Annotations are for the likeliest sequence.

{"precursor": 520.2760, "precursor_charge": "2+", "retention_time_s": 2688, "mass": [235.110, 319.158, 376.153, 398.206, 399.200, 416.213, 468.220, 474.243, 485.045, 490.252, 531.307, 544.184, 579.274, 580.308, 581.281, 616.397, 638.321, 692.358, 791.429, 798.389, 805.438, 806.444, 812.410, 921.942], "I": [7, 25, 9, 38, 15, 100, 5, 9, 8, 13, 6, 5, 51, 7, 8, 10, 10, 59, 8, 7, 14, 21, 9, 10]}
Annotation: 235.110 b2, 319.158 y3, 416.213 y4, 579.274 y5, 692.358 y6, 805.438 y7
Peptide call: AYIIYPN(deam)GK
Reliability: 95%
Modified residues: deamidation on N7
Monoisotopic mass: 1038.5386 Da
Mass error: -1.1 ppm
Bond coverage: 5 of 8
Stretches of unproven order: A1-Y2, N7-K9

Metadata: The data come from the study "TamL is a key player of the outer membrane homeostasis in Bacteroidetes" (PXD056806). Organism(s): Flavobacterium johnsoniae. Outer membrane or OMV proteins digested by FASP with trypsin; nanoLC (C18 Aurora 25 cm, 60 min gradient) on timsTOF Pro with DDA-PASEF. Sample details: medium: CYE medium. The protein sample was treated with trypsin for digestion. The mass spectrometer used for acquisition was timsTOF Pro.